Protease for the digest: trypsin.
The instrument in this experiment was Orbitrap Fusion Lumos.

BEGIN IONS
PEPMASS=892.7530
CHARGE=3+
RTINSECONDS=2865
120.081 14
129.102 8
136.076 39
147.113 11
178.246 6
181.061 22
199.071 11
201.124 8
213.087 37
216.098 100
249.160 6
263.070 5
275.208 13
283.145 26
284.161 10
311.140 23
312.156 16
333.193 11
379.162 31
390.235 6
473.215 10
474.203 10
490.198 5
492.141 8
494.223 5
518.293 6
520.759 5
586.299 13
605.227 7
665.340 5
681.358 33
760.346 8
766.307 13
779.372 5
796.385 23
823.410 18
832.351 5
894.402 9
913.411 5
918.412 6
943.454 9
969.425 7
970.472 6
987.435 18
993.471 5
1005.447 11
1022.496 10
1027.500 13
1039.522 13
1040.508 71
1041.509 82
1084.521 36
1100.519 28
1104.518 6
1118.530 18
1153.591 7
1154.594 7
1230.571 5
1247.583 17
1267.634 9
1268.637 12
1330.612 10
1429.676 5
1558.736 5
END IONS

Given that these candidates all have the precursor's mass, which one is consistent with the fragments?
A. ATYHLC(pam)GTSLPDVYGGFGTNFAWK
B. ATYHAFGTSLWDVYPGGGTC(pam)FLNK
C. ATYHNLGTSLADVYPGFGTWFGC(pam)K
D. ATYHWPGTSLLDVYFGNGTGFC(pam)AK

Option: A; peptide: ATYHLC(pam)GTSLPDVYGGFGTNFAWK. Series b and y, matched ions: 17 for A, 3 for B, 2 for C and 2 for D.

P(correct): 90%
Peak labels:
120.08	imm F
129.10	y1-H2O
136.08	imm Y
147.11	y1
312.16	int. PDV
333.19	y2
473.22	b4
494.22	b9-H2O^2+
586.30	b5
665.34	y5
760.35	b6
823.41	y7
918.41	b8
970.47	y8
987.44	b9-H2O
1005.45	b9
1027.50	y9
1084.52	y10
1100.52	b10-H2O
1118.53	b10
1247.58	y11
1330.61	b12
1429.68	b13
1558.74	y14